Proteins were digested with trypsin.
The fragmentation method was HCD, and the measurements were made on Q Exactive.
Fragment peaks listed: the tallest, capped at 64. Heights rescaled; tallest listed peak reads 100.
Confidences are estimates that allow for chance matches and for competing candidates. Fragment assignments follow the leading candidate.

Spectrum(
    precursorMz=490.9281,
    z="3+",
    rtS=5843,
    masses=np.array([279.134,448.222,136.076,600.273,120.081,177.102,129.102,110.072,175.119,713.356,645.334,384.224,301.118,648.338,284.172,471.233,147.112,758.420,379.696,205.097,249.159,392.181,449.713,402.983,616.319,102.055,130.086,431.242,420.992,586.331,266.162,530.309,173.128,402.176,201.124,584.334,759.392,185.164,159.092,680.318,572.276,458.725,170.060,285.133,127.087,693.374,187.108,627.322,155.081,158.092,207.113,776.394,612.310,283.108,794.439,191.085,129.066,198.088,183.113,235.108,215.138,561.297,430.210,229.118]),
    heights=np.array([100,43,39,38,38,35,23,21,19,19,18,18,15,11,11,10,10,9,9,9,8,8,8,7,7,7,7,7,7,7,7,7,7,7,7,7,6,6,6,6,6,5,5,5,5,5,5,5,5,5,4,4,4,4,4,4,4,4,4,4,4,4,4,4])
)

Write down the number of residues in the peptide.
Residue count: 12.

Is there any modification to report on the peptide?
No modification to report.

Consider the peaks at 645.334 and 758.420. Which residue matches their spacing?
The spacing of 113.086 matches leucine or isoleucine (L/I), whose residue mass is 113.084.

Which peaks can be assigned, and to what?
y1 147.112, y2 284.172, y3 431.242, y4 530.309, y5 645.334, y6 758.420, b4 471.233, b5 600.273, b6 713.356, y1-H2O 129.102, y1-NH3 130.086, y2-H2O 266.162, y5-H2O 627.322, a5 572.276, imm. E 102.055, imm. H 110.072, imm. F 120.081

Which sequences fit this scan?
GREQELIDVFHK
Reliability: almost certain, 99%

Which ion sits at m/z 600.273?
m/z 600.273 represents b5, namely the first 5 residues (GREQE), charge 1+.

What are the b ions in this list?
b4, b5 and b6.